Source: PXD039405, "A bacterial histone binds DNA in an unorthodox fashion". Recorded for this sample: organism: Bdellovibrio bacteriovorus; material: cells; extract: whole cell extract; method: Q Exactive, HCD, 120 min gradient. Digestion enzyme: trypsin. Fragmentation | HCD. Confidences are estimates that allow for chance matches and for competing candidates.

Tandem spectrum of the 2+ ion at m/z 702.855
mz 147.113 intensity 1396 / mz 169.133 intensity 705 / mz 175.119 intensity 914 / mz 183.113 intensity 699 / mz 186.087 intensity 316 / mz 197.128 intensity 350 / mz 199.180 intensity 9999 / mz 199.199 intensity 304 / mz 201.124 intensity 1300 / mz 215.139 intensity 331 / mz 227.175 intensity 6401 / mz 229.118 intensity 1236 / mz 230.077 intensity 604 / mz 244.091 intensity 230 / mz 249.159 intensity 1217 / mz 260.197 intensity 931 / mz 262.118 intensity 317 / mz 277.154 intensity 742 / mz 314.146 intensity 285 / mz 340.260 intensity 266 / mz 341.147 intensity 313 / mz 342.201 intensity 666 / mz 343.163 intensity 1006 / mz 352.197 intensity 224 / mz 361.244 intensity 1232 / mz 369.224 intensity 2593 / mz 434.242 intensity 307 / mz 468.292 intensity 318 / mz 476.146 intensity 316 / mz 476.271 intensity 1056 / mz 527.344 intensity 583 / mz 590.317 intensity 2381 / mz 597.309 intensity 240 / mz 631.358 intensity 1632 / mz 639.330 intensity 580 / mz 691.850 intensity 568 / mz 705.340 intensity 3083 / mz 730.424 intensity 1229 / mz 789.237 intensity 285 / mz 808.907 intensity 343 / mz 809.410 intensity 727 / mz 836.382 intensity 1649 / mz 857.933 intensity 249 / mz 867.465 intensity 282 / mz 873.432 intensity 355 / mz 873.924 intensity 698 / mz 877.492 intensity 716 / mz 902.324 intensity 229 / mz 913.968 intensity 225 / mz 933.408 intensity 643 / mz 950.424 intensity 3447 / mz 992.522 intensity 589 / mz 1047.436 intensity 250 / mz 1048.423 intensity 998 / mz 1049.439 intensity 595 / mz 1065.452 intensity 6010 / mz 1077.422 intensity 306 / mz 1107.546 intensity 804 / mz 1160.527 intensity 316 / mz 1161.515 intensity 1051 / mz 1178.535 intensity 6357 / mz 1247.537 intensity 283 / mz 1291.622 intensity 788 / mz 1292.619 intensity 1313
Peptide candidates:
* ILLDNMDNDTLK (99%)
PTMs: none | Chemical formula: C59H101N15O22S | Theoretical neutral mass: 1403.6966 Da | Explained intensity: 70% | Bonds covered: 11 of 11 | Protein match: Probable nicotinate-nucleotide pyrophosphorylase [carboxylating] (B9G79_05505, A0A1Z3N6E7) | Measured neutral mass: 1403.695 Da
Annotation:
a2: 199.180
b2: 227.175
y10: 1178.535
y9: 1065.452
y8: 950.424
y6: 705.340
y5: 590.317
y7: 836.382
y1: 147.113
int LD-28: 201.124
int LD: 229.118
y3: 361.244
y4: 476.271
y10-17: 1161.515
int LDN: 343.163
y9-17: 1048.423
y2: 260.197
y11: 1291.622
int LLD: 342.201
int DN: 230.077
int TL-18: 197.128
int TL: 215.139
int DNMD: 476.146
y10-18: 1160.527
b3: 340.260
y9-18: 1047.436